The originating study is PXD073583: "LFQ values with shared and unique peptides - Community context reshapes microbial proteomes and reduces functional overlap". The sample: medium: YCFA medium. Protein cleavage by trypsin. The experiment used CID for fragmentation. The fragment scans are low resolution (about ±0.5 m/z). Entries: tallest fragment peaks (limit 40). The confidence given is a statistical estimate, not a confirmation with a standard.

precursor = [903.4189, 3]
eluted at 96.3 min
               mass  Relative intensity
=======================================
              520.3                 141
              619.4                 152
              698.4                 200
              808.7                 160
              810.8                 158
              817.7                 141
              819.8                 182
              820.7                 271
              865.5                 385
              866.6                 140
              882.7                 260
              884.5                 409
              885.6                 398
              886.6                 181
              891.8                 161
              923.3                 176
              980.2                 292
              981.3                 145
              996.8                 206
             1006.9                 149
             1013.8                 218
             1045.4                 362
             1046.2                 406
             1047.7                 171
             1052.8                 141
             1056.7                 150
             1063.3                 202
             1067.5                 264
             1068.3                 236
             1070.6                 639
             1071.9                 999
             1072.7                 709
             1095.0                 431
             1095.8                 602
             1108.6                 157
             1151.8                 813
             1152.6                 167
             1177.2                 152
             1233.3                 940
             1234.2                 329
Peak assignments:
b(4): 520.3
b(5): 619.4
y(6): 698.4
b(14)++: 819.8
b(7): 865.5
b(7) iso1: 866.6
y(7): 884.5
y(16)++: 980.2
y(17)++: 1045.4
b(17)-H2O++: 1047.7
b(17)++: 1056.7
y(8): 1070.6
y(18)++: 1095.0
b(9): 1108.6
y(19)++: 1151.8
y(20)++: 1233.3
First choice: DKYIVMDENSKDTVWWTTEGYK (confidence 99%)
Formula: C122H178N28O40S
Intensity explained: 45%
Protein match: Phosphoenolpyruvate carboxykinase (ATP) (pckA, A0A1M6AEM9)
Position in protein: 63-84
Taxon: Butyrivibrio fibrisolvens
Order not shown by the fragments: D1-K2, E8-N9, S10-V14, T18-K22